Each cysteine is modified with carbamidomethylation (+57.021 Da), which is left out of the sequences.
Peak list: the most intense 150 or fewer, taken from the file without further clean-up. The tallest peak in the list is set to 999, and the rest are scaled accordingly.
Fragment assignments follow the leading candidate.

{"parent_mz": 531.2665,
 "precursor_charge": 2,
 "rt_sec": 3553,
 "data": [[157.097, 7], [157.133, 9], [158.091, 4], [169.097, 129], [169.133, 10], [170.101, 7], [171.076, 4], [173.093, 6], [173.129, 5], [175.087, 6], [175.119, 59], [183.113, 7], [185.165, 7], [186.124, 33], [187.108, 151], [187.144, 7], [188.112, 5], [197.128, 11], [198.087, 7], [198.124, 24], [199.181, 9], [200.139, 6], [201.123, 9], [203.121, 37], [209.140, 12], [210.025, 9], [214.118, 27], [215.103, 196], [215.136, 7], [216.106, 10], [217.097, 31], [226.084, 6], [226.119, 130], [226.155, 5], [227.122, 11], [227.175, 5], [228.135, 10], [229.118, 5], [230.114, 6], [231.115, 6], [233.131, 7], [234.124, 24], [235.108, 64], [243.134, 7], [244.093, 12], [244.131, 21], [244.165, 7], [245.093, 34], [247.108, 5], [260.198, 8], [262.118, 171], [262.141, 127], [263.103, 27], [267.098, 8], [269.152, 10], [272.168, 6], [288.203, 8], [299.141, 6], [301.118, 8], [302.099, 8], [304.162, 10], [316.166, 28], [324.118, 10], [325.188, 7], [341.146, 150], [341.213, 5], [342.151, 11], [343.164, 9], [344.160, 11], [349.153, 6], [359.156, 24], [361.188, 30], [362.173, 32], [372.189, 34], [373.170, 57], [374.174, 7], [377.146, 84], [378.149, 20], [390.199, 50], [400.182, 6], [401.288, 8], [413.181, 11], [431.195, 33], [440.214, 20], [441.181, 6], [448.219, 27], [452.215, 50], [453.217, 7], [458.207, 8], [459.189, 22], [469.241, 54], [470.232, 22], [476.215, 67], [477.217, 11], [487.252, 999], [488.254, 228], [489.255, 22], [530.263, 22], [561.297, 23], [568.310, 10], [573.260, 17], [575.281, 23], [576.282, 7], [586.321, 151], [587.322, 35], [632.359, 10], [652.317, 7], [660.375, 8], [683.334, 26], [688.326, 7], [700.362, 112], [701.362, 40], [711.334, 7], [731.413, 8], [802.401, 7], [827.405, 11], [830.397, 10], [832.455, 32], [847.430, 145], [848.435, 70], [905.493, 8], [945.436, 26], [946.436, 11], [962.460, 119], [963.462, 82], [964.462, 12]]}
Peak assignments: 262.14 y2 +DK; 390.20 y3 +Q; 487.25 y4 +P; 244.13 y4++; 586.32 y5 +V; 700.36 y6 +N; 847.43 y7 +F; 962.46 y8 +D; 215.10 b2 +VD; 362.17 b3 +F; 476.22 b4 +N; 575.28 b5 +V; 372.19 y3-H2O; 373.17 y3-NH3; 469.24 y4-H2O; 568.31 y5-H2O; 683.33 y6-NH3; 830.40 y7-NH3; 945.44 y8-NH3; 344.16 b3-H2O; 458.21 b4-H2O; 459.19 b4-NH3; 187.11 a2; 448.22 a4; 169.13 int VP-CO; 186.12 int NV-CO; 197.13 int VP; 198.12 int PQ-CO; 214.12 int NV; 226.12 int PQ; 234.12 int FN-CO; 235.11 int DF-CO; 244.09 int QD; 262.12 int FN; 263.10 int DF; 325.19 int VPQ; 341.15 int PQD; 361.19 int FNV; 377.15 int DFN; 440.21 int VPQD; 188.11 a2 M+1; 216.11 b2 M+1; 227.12 int PQ M+1; 342.15 int PQD M+1; 374.17 y3-NH3 M+1; 378.15 int DFN M+1; 477.22 b4 M+1; 488.25 y4 M+1; 489.26 y4 M+2; 576.28 b5 M+1; 587.32 y5 M+1; 701.36 y6 M+1; 848.44 y7 M+1; 946.44 y8-NH3 M+1; 963.46 y8 M+1; 964.46 y8 M+2
Peptide call: VDFNVPQDK
Estimated probability: 0.99
Chemical formula: C47H72N12O16 | Monoisotopic mass: 1060.5189 Da | Precursor error: -0.4 ppm | Intensity explained: 80% | Bonds covered: 7 of 8

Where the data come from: Proteins were proteolysed with trypsin. The instrument in this experiment was Q Exactive.